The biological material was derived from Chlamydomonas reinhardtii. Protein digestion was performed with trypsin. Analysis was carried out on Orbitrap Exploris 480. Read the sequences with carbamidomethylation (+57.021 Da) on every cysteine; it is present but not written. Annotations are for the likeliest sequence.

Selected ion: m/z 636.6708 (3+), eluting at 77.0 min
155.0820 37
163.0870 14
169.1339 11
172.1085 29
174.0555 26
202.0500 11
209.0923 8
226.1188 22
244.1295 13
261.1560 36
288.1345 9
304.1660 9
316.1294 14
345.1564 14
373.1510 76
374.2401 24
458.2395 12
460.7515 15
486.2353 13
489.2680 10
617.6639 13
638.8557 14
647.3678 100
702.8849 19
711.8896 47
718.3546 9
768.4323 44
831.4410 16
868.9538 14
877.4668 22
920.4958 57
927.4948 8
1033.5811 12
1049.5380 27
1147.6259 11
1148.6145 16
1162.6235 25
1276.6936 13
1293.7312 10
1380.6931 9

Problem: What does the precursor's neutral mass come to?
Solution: Applying (m/z − 1.00728) × 3 yields 1906.991 Da.

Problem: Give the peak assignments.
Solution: y_2 +NK = 261.1560, y_3 +L = 374.2401, y_4 +D = 489.2680, y_9 = 927.4948, y_12 +PLR = 1293.7312, y_12²⁺ = 647.3678, y_13²⁺ +E = 711.8896, y_14²⁺ +L = 768.4323, y_15²⁺ +W[Dioxidation] = 877.4668, y_16³⁺ +P = 617.6639, b_2 +GP = 155.0820, b_3 +W[Dioxidation] = 373.1510, b_4 +L = 486.2353, y_2-NH3 = 244.1295, y_12-NH3 = 1276.6936, y_12-NH3²⁺ = 638.8557, y_13-H2O²⁺ = 702.8849, y_15-NH3²⁺ = 868.9538, a_3 = 345.1564, a_4 = 458.2395, int. PW[Dioxidation]-CO = 288.1345, int. PW[Dioxidation] = 316.1294

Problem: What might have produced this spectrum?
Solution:
1. GPW[Dioxidation]LEPLRGPNGLDLNK | good